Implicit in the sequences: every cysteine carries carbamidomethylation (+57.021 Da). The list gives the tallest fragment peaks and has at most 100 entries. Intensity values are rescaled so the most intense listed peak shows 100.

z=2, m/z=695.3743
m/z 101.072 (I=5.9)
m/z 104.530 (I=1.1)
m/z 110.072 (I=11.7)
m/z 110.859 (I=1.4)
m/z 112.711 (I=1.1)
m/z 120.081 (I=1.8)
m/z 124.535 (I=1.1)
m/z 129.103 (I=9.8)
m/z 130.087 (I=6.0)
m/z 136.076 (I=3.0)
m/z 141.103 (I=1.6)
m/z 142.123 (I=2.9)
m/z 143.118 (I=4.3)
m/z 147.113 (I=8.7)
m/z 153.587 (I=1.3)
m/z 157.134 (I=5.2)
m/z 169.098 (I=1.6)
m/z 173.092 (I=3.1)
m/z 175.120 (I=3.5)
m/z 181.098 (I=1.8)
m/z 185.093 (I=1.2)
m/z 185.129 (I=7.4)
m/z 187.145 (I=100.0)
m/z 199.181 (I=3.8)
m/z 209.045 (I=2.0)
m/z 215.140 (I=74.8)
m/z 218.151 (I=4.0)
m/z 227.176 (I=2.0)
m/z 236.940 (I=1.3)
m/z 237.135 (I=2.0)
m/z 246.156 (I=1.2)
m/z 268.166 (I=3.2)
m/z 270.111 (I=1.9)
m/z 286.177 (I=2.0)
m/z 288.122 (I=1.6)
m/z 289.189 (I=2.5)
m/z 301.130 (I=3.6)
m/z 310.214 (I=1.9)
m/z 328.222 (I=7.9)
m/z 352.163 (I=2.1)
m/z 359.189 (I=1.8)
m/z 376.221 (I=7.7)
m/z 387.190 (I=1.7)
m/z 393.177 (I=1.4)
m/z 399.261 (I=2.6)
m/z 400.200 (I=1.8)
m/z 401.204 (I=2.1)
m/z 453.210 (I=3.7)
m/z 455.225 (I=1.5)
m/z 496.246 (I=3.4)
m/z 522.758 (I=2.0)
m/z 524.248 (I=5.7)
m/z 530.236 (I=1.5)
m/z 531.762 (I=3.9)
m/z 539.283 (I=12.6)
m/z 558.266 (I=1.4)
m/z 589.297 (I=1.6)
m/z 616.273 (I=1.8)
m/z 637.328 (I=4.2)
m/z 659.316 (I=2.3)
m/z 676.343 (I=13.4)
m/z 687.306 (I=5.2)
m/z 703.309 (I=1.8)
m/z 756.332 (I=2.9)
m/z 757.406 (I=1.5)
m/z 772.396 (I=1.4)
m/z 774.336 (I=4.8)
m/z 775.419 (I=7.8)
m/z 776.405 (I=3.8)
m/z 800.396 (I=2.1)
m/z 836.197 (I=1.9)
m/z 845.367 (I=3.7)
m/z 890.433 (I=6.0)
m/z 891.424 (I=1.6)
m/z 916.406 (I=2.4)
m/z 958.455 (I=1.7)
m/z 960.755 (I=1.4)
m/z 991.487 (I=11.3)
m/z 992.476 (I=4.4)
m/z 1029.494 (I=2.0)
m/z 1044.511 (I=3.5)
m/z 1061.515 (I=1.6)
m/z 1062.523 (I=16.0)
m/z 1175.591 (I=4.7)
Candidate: TLIATDVHYSAAK, near certain, 99%
Mods: none; Chemical formula: C62H100N16O20; Monoisotopic mass: 1388.7300 Da; Precursor error: +2.9 ppm; Intensity explained: 79%; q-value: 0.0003; Protein match: DUF5666 domain-containing protein (NITMOv2_0572, A0A0K2G7S6); Protein's organism: Nitrospira moscoviensis; Order not fixed by the main ion series: T1-L2
Peak annotations: [(110.072, "Imm-H"), (129.103, "y1-H2O+"), (130.087, "y1-NH3+"), (136.076, "Imm-Y"), (147.113, "y1+"), (157.134, "internal IA-CO"), (173.092, "internal AT"), (185.129, "internal IA"), (187.145, "a2+"), (199.181, "internal LI-CO"), (215.140, "b2+"), (218.151, "y2+"), (227.176, "internal LI"), (237.135, "internal VH"), (268.166, "internal IAT-H2O"), (270.111, "internal ATD-H2O"), (286.177, "internal IAT"), (288.122, "internal ATD"), (289.189, "y3+"), (301.130, "internal HY"), (310.214, "b3-H2O+"), (328.222, "b3+"), (352.163, "internal DVH"), (359.189, "y4-NH3+"), (376.221, "y4+"), (387.190, "internal ATDV"), (393.177, "internal YSAA"), (399.261, "b4+"), (400.200, "internal VHY"), (401.204, "internal IATD"), (453.210, "internal TDVH"), (496.246, "y9++"), (522.758, "y10-H2O++"), (531.762, "y10++"), (539.283, "y5+"), (659.316, "y6-NH3+"), (676.343, "y6+"), (757.406, "y7-H2O+"), (775.419, "y7+"), (890.433, "y8+"), (991.487, "y9+"), (1044.511, "y10-H2O+"), (1062.523, "y10+")]

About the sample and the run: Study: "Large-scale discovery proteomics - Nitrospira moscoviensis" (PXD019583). The biological source of the sample is Nitrospira moscoviensis. The sample: strain: M-1; genome: NZ_CP011801.1; material: cells; medium: NOB mineral salts medium with nitrite; setting: membrane bioreactor, steady state; extract: membrane protein fraction (DDM solubilised). Protein cleavage by trypsin. Spectra were acquired on Q Exactive.